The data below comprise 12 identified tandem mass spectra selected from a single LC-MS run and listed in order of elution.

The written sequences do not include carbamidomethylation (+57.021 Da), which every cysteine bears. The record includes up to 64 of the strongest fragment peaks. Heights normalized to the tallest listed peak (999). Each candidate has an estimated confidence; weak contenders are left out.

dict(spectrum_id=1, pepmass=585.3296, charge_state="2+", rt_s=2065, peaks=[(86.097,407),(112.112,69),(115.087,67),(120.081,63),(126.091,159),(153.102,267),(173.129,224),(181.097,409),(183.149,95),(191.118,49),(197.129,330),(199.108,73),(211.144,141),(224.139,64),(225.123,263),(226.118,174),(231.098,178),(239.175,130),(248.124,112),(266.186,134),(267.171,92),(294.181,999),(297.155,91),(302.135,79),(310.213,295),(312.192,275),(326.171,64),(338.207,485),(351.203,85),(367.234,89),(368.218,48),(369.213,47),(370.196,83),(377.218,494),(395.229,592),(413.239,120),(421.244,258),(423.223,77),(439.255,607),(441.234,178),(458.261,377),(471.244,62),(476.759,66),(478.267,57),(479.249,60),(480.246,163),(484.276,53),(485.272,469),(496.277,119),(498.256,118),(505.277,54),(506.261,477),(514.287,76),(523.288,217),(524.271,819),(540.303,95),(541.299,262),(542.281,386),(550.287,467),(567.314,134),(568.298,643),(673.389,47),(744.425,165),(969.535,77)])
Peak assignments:
673.389 → y6
744.425 → y7
969.535 → y9
485.272 → y9^2
476.759 → y9-NH3^2
480.246 → b5-NH3
173.129 → a2
86.097 → L/I immonium
Peptide: SIPQAIAEVNK - 0.90

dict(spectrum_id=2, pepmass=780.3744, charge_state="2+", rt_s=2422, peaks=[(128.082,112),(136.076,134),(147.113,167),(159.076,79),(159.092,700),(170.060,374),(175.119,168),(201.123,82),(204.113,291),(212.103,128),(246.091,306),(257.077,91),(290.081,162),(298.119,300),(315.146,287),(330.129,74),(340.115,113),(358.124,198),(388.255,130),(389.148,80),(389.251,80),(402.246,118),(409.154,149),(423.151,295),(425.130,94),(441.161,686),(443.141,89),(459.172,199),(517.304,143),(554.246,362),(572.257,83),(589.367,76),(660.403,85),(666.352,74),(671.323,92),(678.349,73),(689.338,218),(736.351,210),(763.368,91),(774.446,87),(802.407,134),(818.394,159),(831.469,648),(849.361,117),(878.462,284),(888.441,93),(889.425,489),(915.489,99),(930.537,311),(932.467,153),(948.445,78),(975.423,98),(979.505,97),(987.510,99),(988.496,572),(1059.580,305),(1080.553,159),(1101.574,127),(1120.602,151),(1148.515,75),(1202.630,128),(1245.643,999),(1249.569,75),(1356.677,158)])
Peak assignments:
147.113 → y1
878.462 → y8
979.505 → y9
1080.553 → y10
246.091 → b2
409.154 → b3
136.076 → Y immonium
Peptide: MNYATTPTAFVESK - 0.90

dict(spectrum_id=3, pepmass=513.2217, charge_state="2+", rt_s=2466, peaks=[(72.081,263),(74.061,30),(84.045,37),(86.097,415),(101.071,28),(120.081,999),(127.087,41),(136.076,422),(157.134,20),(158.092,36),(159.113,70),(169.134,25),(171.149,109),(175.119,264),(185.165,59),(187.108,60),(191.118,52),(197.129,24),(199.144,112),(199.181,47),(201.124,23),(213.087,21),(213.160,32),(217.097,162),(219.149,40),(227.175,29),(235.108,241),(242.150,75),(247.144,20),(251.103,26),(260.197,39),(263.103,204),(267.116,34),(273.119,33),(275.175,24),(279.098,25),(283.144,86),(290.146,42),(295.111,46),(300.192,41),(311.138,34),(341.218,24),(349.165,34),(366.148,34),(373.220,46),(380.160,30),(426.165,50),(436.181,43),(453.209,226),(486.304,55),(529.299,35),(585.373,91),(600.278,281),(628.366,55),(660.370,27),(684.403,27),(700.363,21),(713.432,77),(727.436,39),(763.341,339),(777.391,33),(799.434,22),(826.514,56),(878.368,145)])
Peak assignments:
175.119 → y1
290.146 → y2
453.209 → y3
600.278 → y4
763.341 → y5
878.368 → y6
263.103 → b2
426.165 → b3
158.092 → y1-NH3
273.119 → y2-NH3
436.181 → y3-NH3
235.108 → a2
251.103 → int DY-CO
279.098 → int DY
283.144 → int YF-CO
311.138 → int YF
120.081 → F immonium
136.076 → Y immonium
Peptide: FDYFYDR - 0.99

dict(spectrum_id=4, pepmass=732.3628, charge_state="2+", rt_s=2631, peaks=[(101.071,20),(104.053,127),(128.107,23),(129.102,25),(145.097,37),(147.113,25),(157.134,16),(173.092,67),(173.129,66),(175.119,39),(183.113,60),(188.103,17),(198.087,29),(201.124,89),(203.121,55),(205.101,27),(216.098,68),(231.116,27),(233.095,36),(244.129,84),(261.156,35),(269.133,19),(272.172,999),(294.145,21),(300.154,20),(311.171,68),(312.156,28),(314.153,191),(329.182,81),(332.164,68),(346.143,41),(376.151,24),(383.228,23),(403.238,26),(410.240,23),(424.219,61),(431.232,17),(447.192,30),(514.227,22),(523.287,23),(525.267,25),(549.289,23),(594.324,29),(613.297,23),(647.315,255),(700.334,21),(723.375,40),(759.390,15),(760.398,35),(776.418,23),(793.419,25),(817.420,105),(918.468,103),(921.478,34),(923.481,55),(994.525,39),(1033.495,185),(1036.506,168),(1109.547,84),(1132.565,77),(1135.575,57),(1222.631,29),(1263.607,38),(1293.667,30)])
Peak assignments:
175.119 → y1
272.172 → y2
760.398 → y6
918.468 → y8
1033.495 → y9
1132.565 → y10
1263.607 → y11
201.124 → b2
332.164 → b3
431.232 → b4
817.420 → b8
183.113 → b2-H2O
314.153 → b3-H2O
173.129 → a2
403.238 → a4
203.121 → int MV-CO
205.101 → int TM-CO
231.116 → int MV
233.095 → int TM
346.143 → int MVD
376.151 → int PYD
447.192 → int TMVD
104.053 → M immonium
Peptide: VTMVDTGLPYDPR - 0.99

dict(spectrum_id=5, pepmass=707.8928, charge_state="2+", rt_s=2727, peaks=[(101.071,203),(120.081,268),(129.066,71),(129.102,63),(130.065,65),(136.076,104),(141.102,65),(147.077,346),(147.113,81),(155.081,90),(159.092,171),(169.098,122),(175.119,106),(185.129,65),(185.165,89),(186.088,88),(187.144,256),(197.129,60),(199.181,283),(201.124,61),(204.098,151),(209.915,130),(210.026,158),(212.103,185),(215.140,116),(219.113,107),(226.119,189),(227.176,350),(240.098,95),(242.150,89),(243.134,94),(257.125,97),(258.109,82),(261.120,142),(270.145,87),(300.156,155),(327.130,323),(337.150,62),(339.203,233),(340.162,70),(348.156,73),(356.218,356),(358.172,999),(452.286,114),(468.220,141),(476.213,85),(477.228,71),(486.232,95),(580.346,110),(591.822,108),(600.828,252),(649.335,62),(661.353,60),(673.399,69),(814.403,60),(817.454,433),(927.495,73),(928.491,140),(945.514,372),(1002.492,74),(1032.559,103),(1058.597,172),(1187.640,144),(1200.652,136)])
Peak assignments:
147.113 → y1
477.228 → y4
1032.559 → y9
1200.652 → y11
600.828 → y11^2
215.140 → b2
129.102 → y1-H2O
591.822 → y11-H2O^2
197.129 → b2-H2O
187.144 → a2
Peptide: TLPATLEVISENK - 0.90
Probable second peptide in the scan: LLEIQGSGNTLLR (2+), giving y1 175.119, b2 227.176, b3 356.218, y6 673.399, y8 817.454, y9 945.514, y10 1058.597, y11 1187.640

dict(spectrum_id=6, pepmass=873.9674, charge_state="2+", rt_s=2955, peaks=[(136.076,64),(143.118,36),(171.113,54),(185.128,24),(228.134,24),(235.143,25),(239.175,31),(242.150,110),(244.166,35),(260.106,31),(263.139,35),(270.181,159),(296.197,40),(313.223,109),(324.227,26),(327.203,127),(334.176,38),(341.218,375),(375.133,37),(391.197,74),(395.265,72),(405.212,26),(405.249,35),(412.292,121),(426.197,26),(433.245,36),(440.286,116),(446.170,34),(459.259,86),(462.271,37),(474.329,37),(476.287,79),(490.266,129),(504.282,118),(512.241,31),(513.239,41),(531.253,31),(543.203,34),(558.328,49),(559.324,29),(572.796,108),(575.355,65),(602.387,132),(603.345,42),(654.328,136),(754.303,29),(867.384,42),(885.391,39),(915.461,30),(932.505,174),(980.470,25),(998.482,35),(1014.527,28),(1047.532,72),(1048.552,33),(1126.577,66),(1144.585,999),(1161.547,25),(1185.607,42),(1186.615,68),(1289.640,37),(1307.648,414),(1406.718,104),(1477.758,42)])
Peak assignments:
474.329 → y4
602.387 → y6
932.505 → y10
1047.532 → y11
1144.585 → y12
572.796 → y12^2
1307.648 → y13
654.328 → y13^2
1406.718 → y14
1477.758 → y15
270.181 → b3
341.218 → b4
440.286 → b5
603.345 → b6
1126.577 → y12-H2O
1289.640 → y13-H2O
313.223 → a4
412.292 → a5
575.355 → a6
143.118 → int GI-CO
171.113 → int GI
185.128 → int IA
235.143 → int VY-CO
242.150 → int GIA
263.139 → int VY
334.176 → int AVY
543.203 → int PDGGTD
136.076 → Y immonium
Peptide: VGIAVYPDGGTDGATLLK - 0.90

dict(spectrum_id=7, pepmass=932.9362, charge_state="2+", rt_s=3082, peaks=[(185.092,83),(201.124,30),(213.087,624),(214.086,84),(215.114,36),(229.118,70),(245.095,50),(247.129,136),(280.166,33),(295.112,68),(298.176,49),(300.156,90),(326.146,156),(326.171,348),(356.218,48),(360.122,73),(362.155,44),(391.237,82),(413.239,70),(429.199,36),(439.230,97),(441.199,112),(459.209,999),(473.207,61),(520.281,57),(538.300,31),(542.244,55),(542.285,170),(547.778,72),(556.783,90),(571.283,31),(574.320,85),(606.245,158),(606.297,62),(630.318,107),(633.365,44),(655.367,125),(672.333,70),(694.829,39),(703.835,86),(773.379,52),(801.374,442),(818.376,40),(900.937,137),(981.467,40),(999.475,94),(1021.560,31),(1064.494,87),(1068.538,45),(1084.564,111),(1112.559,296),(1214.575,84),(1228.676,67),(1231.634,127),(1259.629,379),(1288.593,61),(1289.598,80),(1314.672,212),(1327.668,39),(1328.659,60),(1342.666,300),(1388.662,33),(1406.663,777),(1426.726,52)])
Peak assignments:
247.129 → y2
362.155 → y3
459.209 → y4
606.245 → y5
1064.494 → y9
571.283 → b5
672.333 → b6
801.374 → b7
999.475 → b9
1112.559 → b10
556.783 → b10^2
1259.629 → b11
630.318 → b11^2
1406.663 → b12
703.835 → b12^2
229.118 → y2-H2O
441.199 → y4-H2O
542.244 → y5-CH4SO
981.467 → b9-H2O
547.778 → b10-H2O^2
1342.666 → b12-CH4SO
1388.662 → b12-H2O
694.829 → b12-H2O^2
773.379 → a7
1084.564 → a10
1231.634 → a11
900.937 → prec-CH4SO^2
185.092 → int PD-CO
213.087 → int PD
245.095 → int M(+15.99)P
295.112 → int FM(+15.99)
326.171 → int PDL
360.122 → int M(+15.99)PD
429.199 → int TEPT
473.207 → int M(+15.99)PDL
606.297 → int PTLFM(+15.99)
Peptide: GIDRETEPTLFM(+15.99)PDLD - 0.99

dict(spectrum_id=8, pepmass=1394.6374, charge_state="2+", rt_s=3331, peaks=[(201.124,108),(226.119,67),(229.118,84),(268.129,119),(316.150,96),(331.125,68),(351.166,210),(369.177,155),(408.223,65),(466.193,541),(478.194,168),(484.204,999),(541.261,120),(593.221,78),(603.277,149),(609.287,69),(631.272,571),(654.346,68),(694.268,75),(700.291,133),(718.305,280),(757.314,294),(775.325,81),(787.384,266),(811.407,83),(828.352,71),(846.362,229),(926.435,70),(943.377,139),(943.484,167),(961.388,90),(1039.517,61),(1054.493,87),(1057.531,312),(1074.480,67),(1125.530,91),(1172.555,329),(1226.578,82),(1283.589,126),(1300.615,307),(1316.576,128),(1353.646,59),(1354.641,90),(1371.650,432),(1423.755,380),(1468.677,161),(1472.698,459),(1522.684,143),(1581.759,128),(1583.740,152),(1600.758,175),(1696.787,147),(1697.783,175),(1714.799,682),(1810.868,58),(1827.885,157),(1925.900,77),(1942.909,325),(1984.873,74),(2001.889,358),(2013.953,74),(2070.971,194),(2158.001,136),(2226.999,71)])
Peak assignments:
787.384 → y7
943.484 → y8
1057.531 → y9
1172.555 → y10
1300.615 → y11
1371.650 → y12
1472.698 → y13
1600.758 → y14
1714.799 → y15
1827.885 → y16
1942.909 → y17
2013.953 → y18
2070.971 → y19
2158.001 → y20
268.129 → b3
369.177 → b4
484.204 → b5
631.272 → b6
718.305 → b7
775.325 → b8
846.362 → b9
961.388 → b10
1074.480 → b11
1316.576 → b13
2001.889 → b19
2226.999 → b21
229.118 → y2-H2O
1039.517 → y9-H2O
1283.589 → y11-NH3
1353.646 → y12-H2O
1583.740 → y14-NH3
1696.787 → y15-H2O
1697.783 → y15-NH3
1810.868 → y16-NH3
1925.900 → y17-NH3
351.166 → b4-H2O
466.193 → b5-H2O
700.291 → b7-H2O
757.314 → b8-H2O
828.352 → b9-H2O
943.377 → b10-H2O
1984.873 → b19-NH3
603.277 → a6
201.124 → int VT
226.119 → int PQ
316.150 → int VTD
331.125 → int SGAD
541.261 → int PQSID
654.346 → int PQSIDI
1354.641 → y12-H2O iso1
Peptide: (-17.03)-QGVTDFSGADINQTAQDNRPQSIDID - 0.99

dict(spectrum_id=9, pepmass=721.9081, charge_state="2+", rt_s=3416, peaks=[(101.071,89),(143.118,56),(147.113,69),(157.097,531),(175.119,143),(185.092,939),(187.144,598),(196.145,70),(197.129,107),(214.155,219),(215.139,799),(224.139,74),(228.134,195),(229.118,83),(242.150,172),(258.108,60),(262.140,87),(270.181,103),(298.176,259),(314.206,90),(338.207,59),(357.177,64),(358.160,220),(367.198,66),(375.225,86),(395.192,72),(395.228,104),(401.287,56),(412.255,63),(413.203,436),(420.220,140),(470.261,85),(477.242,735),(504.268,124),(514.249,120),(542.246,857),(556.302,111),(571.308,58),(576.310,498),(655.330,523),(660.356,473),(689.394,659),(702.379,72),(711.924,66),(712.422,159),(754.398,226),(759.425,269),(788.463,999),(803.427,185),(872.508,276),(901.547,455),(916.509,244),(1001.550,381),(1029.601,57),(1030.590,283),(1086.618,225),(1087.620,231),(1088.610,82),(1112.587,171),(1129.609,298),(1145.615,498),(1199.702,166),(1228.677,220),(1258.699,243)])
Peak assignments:
147.113 → y1
262.140 → y2
375.225 → y3
504.268 → y4
660.356 → y6
759.425 → y7
872.508 → y8
1001.550 → y9
1129.609 → y10
1228.677 → y11
215.139 → b2
314.206 → b3
571.308 → b5
1112.587 → y10-NH3
556.302 → y10-H2O^2
197.129 → b2-H2O
187.144 → a2
270.181 → int LVG
357.177 → int VQE
358.160 → int ELD
470.261 → int LVQE
101.071 → Q immonium
Peptide: TLVQELVGVELDK - 0.99

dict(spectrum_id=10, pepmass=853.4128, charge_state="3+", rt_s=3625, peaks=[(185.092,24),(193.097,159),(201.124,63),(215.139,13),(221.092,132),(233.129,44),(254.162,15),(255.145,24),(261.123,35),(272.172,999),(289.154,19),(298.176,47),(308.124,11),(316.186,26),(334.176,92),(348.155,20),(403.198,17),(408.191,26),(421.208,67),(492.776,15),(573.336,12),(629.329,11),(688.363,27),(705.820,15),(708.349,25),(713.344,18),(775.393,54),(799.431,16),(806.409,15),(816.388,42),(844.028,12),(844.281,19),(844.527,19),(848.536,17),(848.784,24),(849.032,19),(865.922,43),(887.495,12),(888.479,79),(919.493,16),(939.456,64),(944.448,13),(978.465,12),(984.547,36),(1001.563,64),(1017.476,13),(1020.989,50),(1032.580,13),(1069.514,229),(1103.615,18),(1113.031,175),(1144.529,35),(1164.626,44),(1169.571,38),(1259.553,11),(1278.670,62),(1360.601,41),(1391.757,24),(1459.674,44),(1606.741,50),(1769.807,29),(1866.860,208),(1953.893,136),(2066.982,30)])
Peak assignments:
272.172 → y2
629.329 → y5
799.431 → y7
708.349 → y12^2
816.388 → y14^2
865.922 → y15^2
939.456 → y16^2
1020.989 → y17^2
1069.514 → y18^2
1113.031 → y19^2
1169.571 → y20^2
221.092 → b2
334.176 → b3
421.208 → b4
254.162 → y2-H2O
255.145 → y2-NH3
403.198 → b4-H2O
193.097 → a2
185.092 → int SP
201.124 → int IS
233.129 → int PY-CO
261.123 → int PY
298.176 → int ISP
348.155 → int SPY
408.191 → int PYF
Peptide: GYISPYFVTDAERMEAVLEDPR - 0.99

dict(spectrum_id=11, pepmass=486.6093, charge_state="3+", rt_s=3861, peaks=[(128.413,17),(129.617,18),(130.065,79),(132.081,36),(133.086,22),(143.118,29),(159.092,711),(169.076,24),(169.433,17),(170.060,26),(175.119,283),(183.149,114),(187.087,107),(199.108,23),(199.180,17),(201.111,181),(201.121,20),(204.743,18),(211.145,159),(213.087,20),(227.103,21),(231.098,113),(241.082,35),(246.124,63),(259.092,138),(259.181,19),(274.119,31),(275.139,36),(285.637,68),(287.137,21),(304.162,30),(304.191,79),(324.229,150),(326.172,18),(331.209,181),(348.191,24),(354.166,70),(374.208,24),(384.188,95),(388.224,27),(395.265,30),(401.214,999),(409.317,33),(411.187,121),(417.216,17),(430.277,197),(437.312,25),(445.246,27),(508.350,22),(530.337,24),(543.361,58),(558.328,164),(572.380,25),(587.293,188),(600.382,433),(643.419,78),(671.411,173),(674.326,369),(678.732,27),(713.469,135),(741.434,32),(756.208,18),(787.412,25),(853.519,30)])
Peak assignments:
175.119 → y1
304.162 → y2
401.214 → y3
201.111 → y3^2
587.293 → y4
674.326 → y5
787.412 → y6
211.145 → b2
324.229 → b3
437.312 → b4
600.382 → b5
671.411 → b6
287.137 → y2-NH3
384.188 → y3-NH3
285.637 → y4-NH3^2
853.519 → b8-H2O
183.149 → a2
409.317 → a4
572.380 → a5
643.419 → a6
199.108 → int PE-CO
227.103 → int PE
246.124 → int SW-CO
274.119 → int SW
348.191 → int LYA
558.328 → int PLLYA
159.092 → W immonium
Peptide: LPLLYALSWPER - 0.99

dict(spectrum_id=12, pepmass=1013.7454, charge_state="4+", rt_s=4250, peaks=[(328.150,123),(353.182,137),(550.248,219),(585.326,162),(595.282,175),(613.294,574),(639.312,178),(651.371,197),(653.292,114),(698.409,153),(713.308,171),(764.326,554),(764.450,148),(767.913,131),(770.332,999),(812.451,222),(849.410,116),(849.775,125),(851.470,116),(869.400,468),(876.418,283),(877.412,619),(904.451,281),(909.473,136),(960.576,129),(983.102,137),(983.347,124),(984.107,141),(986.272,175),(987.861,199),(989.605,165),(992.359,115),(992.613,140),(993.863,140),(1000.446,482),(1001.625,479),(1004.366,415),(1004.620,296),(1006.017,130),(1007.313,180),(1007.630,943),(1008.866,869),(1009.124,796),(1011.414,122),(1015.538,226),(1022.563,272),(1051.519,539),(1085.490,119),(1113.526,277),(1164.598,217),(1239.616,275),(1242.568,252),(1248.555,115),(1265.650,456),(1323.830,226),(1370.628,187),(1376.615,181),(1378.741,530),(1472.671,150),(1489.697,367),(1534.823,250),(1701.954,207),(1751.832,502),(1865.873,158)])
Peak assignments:
550.248 → y5
713.308 → y6
770.332 → y7
869.400 → y8
1000.446 → y9
1113.526 → y10
1242.568 → y11
1370.628 → y12
1751.832 → y16
876.418 → y16^2
1865.873 → y17
613.294 → b5
1085.490 → b9
1248.555 → b10
1376.615 → b11
1489.697 → b12
353.182 → b3-H2O
595.282 → b5-H2O
1472.671 → b12-NH3
585.326 → int PTTTAL
639.312 → int PGNLQE
764.326 → int PPDYYQ
Peptide: ELQNQPPDYYQIPTTTALLNPGNLQEIMVGYSDSNK - 0.90

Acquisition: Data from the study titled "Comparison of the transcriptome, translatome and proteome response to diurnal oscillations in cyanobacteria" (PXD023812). This one is from Synechocystis sp. PCC 6803 substr. GT-I. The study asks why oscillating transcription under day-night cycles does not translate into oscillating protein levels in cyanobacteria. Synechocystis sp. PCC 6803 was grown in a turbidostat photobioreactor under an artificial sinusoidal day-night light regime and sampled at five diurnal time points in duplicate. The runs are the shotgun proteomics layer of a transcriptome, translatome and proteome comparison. Sample details: strain: PCC 6803 substrain GT-I; material: cells; medium: BG-11; setting: turbidostat photobioreactor, artificial day-night light regime, 7% CO2. The digestion used trypsin. The peptide ions were fragmented by HCD; the mass spectrometer was Q Exactive HF.